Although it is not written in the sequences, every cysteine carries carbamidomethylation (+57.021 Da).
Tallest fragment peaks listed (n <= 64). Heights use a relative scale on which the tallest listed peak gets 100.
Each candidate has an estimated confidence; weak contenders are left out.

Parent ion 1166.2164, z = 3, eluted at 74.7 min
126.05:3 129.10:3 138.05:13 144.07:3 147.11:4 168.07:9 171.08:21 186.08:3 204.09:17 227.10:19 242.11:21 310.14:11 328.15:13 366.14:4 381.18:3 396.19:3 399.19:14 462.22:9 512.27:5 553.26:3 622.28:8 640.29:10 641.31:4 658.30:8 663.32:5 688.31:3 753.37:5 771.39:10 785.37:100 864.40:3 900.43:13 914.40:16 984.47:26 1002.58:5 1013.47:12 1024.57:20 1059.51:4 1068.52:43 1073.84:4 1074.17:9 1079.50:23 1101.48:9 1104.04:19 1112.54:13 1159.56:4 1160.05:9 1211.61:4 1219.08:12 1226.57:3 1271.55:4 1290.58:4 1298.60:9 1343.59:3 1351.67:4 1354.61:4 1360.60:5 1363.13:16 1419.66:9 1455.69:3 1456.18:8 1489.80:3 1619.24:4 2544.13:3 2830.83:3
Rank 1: STAPETAIECTQAPAPASEDEKVVVEPPEGEEK with an M+1 precursor
Chance of being right: 0.90
Molecular formula: C147H235N37O59S | Theoretical neutral mass: 3494.6247 Da | Intensity explained: 73% | Bonds covered: 15 of 32 | Organism: Homo sapiens | Observed mass: 3495.627 Da (M+1 peak) | Order taken from the database: S1-A3, P4-A7, C10-Q12, P14-A15, P16-K22, P28-E29, G30-E32
Peak assignments:
126.05 3 ?
129.10 3 y1-H2O+
138.05 13 ?
144.07 3 ?
147.11 4 y1+
168.07 9 ?
171.08 21 b2-H2O+
186.08 3 ?
204.09 17 ?
227.10 19 internal PE
242.11 21 b3-H2O+
310.14 11 internal PET-H2O
328.15 13 internal PET
366.14 4 ?
381.18 3 internal PPEG
396.19 3 ?
399.19 14 internal TAPE
462.22 9 y4+
512.27 5 internal PETAI
553.26 3 internal PAPASE
622.28 8 ?
640.29 10 b7-H2O+
641.31 4 internal PETAIE
658.30 8 b7+
663.32 5 ?
688.31 3 y6+
753.37 5 b8-H2O+
771.39 10 b8+
785.37 100 y7+
864.40 3 ?
900.43 13 b9+
914.40 16 y8+
984.47 26 y18++
1002.58 5 ?
1013.47 12 y9+
1024.57 20 ?
1059.51 4 y20-H2O++
1068.52 43 y20++
1073.84 4 ?
1074.17 9 ?
1079.50 23 y30+++
1101.48 9 ?
1104.04 19 y21++
1112.54 13 y10+
1159.56 4 y22-NH3++
1160.05 9 ?
1211.61 4 y11+
1219.08 12 ?
1226.57 3 ?
1271.55 4 b12-H2O+
1290.58 4 ?
1298.60 9 y24++
1343.59 3 ?
1351.67 4 ?
1354.61 4 y25-NH3++
1360.60 5 b13+
1363.13 16 y25++
1419.66 9 y26++
1455.69 3 ?
1456.18 8 ?
1489.80 3 ?
1619.24 4 ?
2544.13 3 ?
2830.83 3 ?

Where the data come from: The sample was prepared from Homo sapiens. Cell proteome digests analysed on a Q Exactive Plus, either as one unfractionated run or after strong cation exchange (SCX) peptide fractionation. Cleavage enzyme: trypsin. Fragmentation: HCD.